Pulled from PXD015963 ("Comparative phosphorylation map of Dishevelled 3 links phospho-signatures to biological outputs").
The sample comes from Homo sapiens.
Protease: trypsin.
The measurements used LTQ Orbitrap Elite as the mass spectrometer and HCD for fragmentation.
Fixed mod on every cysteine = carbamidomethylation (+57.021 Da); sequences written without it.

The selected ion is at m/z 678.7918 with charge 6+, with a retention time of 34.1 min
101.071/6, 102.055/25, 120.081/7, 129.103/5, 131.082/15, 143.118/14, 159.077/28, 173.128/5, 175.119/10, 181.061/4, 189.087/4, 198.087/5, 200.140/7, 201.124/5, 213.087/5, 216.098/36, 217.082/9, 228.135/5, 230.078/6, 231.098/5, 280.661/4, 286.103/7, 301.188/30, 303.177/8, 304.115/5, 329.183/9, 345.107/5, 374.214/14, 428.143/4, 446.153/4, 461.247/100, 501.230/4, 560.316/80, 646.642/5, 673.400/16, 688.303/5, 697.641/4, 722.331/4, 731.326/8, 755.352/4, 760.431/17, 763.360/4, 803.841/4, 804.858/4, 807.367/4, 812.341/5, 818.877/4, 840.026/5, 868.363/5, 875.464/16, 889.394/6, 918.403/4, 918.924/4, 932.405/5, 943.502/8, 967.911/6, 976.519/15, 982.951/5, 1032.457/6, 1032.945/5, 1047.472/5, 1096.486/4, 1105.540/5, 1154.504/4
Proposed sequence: TGGIGDS[Phospho]RPPSFHPHAGGGS[Phospho]QENLDNDTETDSLVSAQR as its M+1 isotope 35%; else TGGIGDSRPPS[Phospho]FHPHAGGGS[Phospho]QENLDNDTETDSLVSAQR as its M+1 isotope 30%; else TGGIGDS[Phospho]RPPS[Phospho]FHPHAGGGSQENLDNDTETDSLVSAQR as its M+1 isotope 10%; else something else 25%
Localization is not certain.
Precursor neutral mass: 4066.707 Da (M+1 peak)
Fragment matches (best match): 101.071 [immonium Q], 102.055 [immonium E], 120.081 [immonium F], 131.082 [a(2)], 159.077 [b(2)], 173.128 [int(SL-CO)], 175.119 [y(1)], 189.087 [int(DT-CO)], 198.087 [b(3)-H2O], 200.140 [int(NL-CO)], 201.124 [int(SL)], 213.087 [int(TE-H2O)], 216.098 [b(3)], 217.082 [int(DT)], 228.135 [int(NL)], 230.078 [int(DN)], 231.098 [int(TE)], 280.661 [y(5)++], 286.103 [int(TDS-H2O)], 301.188 [a(4)], 303.177 [y(2)], 304.115 [int(TDS)], 329.183 [b(4)], 345.107 [int(DND)], 374.214 [y(3)], 446.153 [int(DNDT)], 461.247 [y(4)], 501.230 [b(6)], 560.316 [y(5)], 673.400 [y(6)], 760.431 [y(7)], 803.841 [b(15)-NH3++], 875.464 [y(8)], 967.911 [b(20)-H3PO4++], 1105.540 [y(10)]